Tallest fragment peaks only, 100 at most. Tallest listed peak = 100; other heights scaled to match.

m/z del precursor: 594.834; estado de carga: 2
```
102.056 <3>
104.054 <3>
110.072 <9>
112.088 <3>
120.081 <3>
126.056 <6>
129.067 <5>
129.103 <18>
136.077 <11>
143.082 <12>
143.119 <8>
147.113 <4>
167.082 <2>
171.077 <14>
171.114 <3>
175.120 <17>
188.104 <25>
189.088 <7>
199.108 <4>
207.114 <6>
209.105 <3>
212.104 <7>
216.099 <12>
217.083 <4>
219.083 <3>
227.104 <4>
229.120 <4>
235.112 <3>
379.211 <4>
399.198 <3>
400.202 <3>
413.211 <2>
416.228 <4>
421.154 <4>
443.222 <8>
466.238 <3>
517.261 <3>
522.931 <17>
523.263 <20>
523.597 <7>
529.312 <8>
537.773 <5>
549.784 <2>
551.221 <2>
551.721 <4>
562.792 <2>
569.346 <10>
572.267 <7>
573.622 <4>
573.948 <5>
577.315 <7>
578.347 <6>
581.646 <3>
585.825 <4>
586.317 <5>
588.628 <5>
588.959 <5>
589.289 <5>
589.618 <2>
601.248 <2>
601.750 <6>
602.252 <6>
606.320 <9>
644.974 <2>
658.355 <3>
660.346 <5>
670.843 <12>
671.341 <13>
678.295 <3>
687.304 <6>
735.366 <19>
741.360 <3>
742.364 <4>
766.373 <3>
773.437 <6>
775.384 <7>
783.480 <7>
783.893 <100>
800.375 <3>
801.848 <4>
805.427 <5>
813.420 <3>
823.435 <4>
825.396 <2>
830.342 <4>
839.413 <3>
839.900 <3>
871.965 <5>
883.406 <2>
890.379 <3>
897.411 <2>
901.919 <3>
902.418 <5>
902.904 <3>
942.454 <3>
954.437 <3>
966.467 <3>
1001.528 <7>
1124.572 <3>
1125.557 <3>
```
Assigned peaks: 175.120 [y1 +R], 416.228 [y4 +PSG], 529.312 [y5 +L], 658.355 [y6 +E], 805.427 [y7 +F], 171.114 [b2 +AV], 660.346 [b6], 773.437 [b7 +L], 399.198 [y4-NH3], 1001.528 [y9-NH3], 143.119 [a2], 585.825 [precursor-H2O 2+], 586.317 [precursor-NH3 2+], 102.056 [imm E], 112.088 [imm R-NH3], 120.081 [imm F]
Suggested sequence: AVGRFELPSGR (confidence 0.90)
Calculated mass: 1187.6411 Da
Bonds covered: 6 of 10
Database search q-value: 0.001
Observed mass: 1187.653 Da

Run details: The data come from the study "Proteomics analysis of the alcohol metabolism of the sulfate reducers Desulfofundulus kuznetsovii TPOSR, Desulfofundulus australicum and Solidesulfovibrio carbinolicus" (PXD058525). Sample details: material: cells; genotype: wild type; treatment: electron donor: ethanol; dose: 20 mM; medium: sulfate basal medium with cobalt and vitamin B12; time: mid-exponential phase. The protein sample was treated with trypsin for digestion. Instrument: Orbitrap Exploris 480 (fragmentation by HCD).